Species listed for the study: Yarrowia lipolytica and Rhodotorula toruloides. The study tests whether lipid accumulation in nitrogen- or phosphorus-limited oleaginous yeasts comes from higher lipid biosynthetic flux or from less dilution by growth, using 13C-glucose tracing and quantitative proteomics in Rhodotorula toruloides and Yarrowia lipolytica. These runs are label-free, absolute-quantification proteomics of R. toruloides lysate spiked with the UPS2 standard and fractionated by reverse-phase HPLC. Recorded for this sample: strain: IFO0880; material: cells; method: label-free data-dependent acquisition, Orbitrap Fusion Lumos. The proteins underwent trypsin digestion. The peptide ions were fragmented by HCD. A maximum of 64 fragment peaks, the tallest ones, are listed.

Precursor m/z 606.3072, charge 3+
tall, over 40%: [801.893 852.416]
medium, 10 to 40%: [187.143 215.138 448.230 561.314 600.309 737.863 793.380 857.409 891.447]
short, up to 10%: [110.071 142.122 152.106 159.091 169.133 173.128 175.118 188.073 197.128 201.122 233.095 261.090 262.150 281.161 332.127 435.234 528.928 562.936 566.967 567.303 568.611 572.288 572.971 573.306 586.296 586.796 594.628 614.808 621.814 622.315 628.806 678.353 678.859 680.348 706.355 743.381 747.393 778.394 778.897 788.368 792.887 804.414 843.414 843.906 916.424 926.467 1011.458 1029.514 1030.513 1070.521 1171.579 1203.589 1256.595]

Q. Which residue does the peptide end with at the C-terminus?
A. Arginine (R).

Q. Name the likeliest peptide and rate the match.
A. LTQDRPSQSGWLWSR (confidence 99%)

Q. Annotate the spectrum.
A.
159.09,imm(W)
175.12,y1
187.14,a2
197.13,b2-18
215.14,b2
262.15,y2
281.16,y4^2+
448.23,y3
561.31,y4
568.61,y14^3+
600.31,precursor-18^3+
628.81,b11^2+
680.35,y11^2+
737.86,y12^2+
747.39,y5
792.89,y13-18^2+
793.38,y13-17^2+
801.89,y13^2+
804.41,y6
843.41,y14-18^2+
843.91,y14-17^2+
852.42,y14^2+
891.45,y7
926.47,b8
1070.52,b10
1203.59,y10
1256.60,b11